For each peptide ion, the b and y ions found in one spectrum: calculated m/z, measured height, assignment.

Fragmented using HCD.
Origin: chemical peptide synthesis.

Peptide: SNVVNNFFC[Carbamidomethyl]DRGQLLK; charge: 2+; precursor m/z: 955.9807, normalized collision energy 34
-----
147.113 [12] (y1)
202.082 [100] (b2)
260.197 [9] (y2)
301.151 [58] (b3)
373.281 [4] (y3)
400.219 [6] (b4)
558.361 [3] (y5)
699.353 [2] (y11^2)
714.462 [14] (y6)
756.375 [4] (y12^2)
775.373 [2] (b7)
805.909 [3] (y13^2)
829.489 [4] (y7)
855.443 [2] (y14^2)
912.465 [2] (y15^2)
989.520 [10] (y8)
1136.588 [21] (y9)
1283.656 [11] (y10)
1397.699 [11] (y11)
1511.742 [31] (y12)
1610.811 [9] (y13)
-----

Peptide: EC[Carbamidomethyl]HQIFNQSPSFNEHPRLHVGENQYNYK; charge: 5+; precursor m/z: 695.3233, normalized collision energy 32
-----
147.113 [36] (y1)
310.176 [29] (y2)
424.219 [16] (y3)
427.139 [20] (b3)
465.200 [8] (b7^2)
529.230 [9] (b8^2)
555.198 [43] (b4)
572.746 [5] (b9^2)
587.282 [16] (y4)
668.282 [43] (b5)
715.680 [12] (y17^3)
744.691 [26] (y18^3)
777.042 [100] (y19^3)
806.052 [27] (y20^3)
809.410 [52] (y13^2)
815.350 [24] (b6)
829.384 [12] (y6)
877.940 [21] (y14^2)
929.393 [11] (b7)
942.461 [9] (y15^2)
999.482 [16] (y16^2)
1015.448 [16] (y8)
1114.516 [9] (y9)
1116.533 [22] (y18^2)
1165.059 [12] (y19^2)
-----

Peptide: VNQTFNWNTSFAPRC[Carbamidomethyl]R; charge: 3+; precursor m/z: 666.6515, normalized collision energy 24
-----
175.119 [2] (y1)
214.119 [20] (b2)
342.177 [11] (b3)
443.225 [8] (b4)
447.224 [3] (y7^2)
497.748 [7] (y8^2)
554.769 [21] (y9^2)
647.809 [28] (y10^2)
704.831 [54] (y11^2)
778.365 [81] (y12^2)
828.889 [100] (y13^2)
890.416 [2] (b7)
892.918 [85] (y14^2)
912.418 [4] (b15^2)
-----

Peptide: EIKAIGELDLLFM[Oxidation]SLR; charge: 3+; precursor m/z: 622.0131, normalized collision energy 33
-----
175.119 [10] (y1)
243.134 [5] (b2)
288.203 [5] (y2)
335.173 [19] (y5^2)
375.235 [22] (y3)
391.715 [6] (y6^2)
442.266 [5] (b4)
485.266 [6] (b9^2)
522.270 [33] (y4)
555.350 [9] (b5)
612.372 [7] (b6)
669.339 [100] (y5)
741.414 [13] (b7)
782.423 [50] (y6)
854.498 [4] (b8)
895.507 [15] (y7)
969.525 [54] (b9)
1010.534 [12] (y8)
1082.609 [15] (b10)
-----

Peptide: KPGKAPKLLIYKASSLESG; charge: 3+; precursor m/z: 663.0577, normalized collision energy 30
-----
163.071 [100] (y2)
226.155 [17] (b2)
283.176 [5] (b3)
292.114 [8] (y3)
354.232 [11] (b7^2)
410.774 [23] (b8^2)
411.271 [13] (b4)
467.316 [41] (b9^2)
482.309 [10] (b5)
523.858 [34] (b10^2)
579.361 [4] (b6)
605.390 [9] (b11^2)
669.437 [6] (b12^2)
704.956 [12] (b13^2)
707.456 [8] (b7)
748.472 [7] (b14^2)
778.394 [6] (y8)
791.988 [9] (b15^2)
820.540 [9] (b8)
848.530 [35] (b16^2)
881.509 [3] (y17^2)
913.051 [58] (b17^2)
930.035 [13] (y18^2)
933.624 [5] (b9)
941.457 [18] (y9)
1046.708 [7] (b10)
1054.542 [12] (y10)
1167.626 [5] (y11)
1209.772 [4] (b11)
1280.710 [2] (y12)
-----